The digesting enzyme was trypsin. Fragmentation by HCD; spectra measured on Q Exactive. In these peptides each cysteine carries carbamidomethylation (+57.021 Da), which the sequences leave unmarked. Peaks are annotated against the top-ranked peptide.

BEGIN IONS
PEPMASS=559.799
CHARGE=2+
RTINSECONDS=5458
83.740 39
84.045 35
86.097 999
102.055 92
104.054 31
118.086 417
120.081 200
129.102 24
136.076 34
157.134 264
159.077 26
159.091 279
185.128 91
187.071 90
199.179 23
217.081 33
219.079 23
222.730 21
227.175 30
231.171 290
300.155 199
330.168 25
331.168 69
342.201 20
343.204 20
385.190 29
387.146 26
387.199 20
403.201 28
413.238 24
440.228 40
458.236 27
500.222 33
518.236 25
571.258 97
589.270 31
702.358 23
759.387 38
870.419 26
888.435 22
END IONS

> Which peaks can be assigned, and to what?
118.086 y1+
231.171 y2+
185.128 b2+
458.236 b4+
589.270 b5+
702.358 b6+
759.387 b7+
888.435 b8+
342.201 y3-H2O+
440.228 b4-H2O+
870.419 b8-H2O+
157.134 a2+
159.077 internal GE-CO
187.071 internal GE
219.079 internal SM
300.155 internal LGE
413.238 internal LGEL
84.045 imm E-H2O
86.097 imm L/I
102.055 imm E
104.054 imm M
159.091 imm W

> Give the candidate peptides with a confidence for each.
{"ALWSMLGELV": "99%"}

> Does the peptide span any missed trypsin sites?
No, none.

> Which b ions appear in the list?
b2, b4, b5, b6, b7 and b8.

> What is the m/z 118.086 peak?
The peak at m/z 118.086 is y1+: the last residue (V), charge 1+.